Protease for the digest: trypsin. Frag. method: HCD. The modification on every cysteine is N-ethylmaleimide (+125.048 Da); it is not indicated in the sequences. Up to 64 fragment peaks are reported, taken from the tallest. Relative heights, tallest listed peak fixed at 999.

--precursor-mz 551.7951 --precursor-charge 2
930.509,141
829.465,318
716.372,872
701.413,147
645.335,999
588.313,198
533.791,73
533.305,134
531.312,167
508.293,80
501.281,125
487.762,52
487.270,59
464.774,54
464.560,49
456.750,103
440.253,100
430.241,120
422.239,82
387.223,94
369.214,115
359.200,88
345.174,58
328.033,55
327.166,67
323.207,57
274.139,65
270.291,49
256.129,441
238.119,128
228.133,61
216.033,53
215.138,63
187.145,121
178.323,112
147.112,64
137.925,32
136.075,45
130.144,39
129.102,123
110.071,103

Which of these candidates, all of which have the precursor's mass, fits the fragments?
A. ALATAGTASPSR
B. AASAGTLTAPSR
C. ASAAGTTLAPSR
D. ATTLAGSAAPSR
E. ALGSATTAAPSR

D, ATTLAGSAAPSR.

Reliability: 99%
Interpreted peaks:
mz,ion
645.335,y7
716.372,y8
256.129,b3-H2O
829.465,y9
588.313,y6
930.509,y10
501.281,y5
187.145,int. TL-CO
430.241,y4
369.214,b4-H2O
456.750,y10-H2O²⁺
440.253,b5-H2O
387.223,b4
359.200,y3
327.166,int. SAAP
274.139,b3
215.138,int. TL